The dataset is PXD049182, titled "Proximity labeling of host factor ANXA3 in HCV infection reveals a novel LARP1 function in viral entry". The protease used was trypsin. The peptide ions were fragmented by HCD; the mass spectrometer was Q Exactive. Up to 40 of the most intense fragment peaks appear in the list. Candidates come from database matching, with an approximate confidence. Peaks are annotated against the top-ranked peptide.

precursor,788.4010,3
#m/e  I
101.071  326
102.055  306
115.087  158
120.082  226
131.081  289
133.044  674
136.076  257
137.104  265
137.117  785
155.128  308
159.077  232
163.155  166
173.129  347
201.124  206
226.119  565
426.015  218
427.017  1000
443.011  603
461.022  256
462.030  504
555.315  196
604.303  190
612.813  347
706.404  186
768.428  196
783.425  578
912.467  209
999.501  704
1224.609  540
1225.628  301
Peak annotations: imm(Q) (101.071) | imm(E) (102.055) | imm(C(cam)) (133.044) | y1-18 (137.117) | y1 (155.128) | y5 (555.315) | y11-17^2 (604.303) | y11^2 (612.813) | b7 (706.404) | y7 (783.425) | y8 (912.467) | y9 (999.501) | y11 (1224.609)
Leading candidate: DK[Label:13C(6)15N(2)]GGINLTATC[Carbamidomethyl]PQSELDAETVK[Label:13C(6)15N(2)] 90%
PTMs: a heavy SILAC label on K2, carbamidomethylation on C11 and a heavy SILAC label on K22
Mass error: +6.5 ppm
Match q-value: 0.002
Protein: Developmentally-regulated GTP-binding protein 1 (DRG1, Q9Y295)
Residues: 185-206
Precursor neutral mass: 2362.181 Da